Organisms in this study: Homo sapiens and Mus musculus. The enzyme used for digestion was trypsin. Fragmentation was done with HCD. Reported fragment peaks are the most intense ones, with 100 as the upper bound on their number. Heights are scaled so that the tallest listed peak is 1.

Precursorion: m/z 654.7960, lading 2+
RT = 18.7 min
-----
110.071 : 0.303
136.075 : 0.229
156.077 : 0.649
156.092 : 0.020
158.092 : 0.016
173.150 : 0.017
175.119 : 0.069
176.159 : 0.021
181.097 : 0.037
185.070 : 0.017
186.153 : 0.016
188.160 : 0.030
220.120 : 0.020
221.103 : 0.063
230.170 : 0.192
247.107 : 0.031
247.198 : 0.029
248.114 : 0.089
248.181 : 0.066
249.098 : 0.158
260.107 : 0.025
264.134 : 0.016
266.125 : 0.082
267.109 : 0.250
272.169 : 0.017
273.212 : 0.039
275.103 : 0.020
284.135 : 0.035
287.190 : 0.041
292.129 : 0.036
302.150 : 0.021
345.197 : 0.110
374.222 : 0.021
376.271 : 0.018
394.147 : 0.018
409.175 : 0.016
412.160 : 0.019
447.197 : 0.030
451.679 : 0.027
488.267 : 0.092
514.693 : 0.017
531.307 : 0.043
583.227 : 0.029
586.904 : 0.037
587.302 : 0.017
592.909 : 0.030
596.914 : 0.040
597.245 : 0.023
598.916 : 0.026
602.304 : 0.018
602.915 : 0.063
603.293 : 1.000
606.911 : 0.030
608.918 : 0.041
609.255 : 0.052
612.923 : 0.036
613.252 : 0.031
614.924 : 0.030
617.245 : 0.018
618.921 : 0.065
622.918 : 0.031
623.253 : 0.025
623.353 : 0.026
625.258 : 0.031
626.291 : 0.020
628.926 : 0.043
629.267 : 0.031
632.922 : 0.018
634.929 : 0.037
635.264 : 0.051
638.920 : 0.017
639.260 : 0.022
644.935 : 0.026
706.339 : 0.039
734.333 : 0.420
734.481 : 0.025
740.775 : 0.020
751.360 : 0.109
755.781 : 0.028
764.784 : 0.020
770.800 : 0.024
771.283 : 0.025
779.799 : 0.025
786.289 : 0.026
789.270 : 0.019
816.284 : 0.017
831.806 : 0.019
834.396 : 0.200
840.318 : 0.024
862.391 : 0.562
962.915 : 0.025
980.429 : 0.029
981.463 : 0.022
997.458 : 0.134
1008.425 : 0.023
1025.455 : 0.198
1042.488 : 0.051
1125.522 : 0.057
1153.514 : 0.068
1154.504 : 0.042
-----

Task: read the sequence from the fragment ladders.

The precursor, m/z 654.7960 with charge state 2+, has neutral mass 1307.577 Da.

From the C-terminus, the y series, with water plus one proton (19.018) as its origin:
y1 156.077: +137.059 = H
y2 284.135: +128.058 = Q
y3 447.197: +163.062 = Y
MH+ exceeds the last y ion by 861.39, corresponding to an unread stretch

b ladder, starting at 1.007 for a proton, read from the N-terminus:
b1 287.190: +286.183 = G with the terminal +229.16
b2 374.222: +87.032 = S
b3 488.267: +114.045 = N
b4 603.293: +115.026 = D
b5 734.333: +131.040 = M
b6 862.391: +128.058 = Q
b7 1025.455: +163.064 = Y
b8 1153.514: +128.059 = Q
From the final b ion to the whole peptide (MH+ minus water): 137.06 = H

The matching sequence is (+229.16)-GSNDMQYQH, which has a calculated mass of 1307.577 Da.

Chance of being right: 99%
Interpreted peaks:
  110.071 imm(H)
  136.075 imm(Y)
  156.077 y1
  230.170 intact tag
  260.107 int(MQ)
  264.134 int(QY-CO)
  266.125 y2-H2O
  267.109 y2-NH3
  284.135 y2
  287.190 b1
  292.129 int(QY)
  374.222 b2
  447.197 y3
  488.267 b3
  603.293 b4
  706.339 a5
  734.333 b5
  834.396 a6
  862.391 b6
  997.458 a7
  1008.425 b7-NH3
  1025.455 b7
  1125.522 a8
  1153.514 b8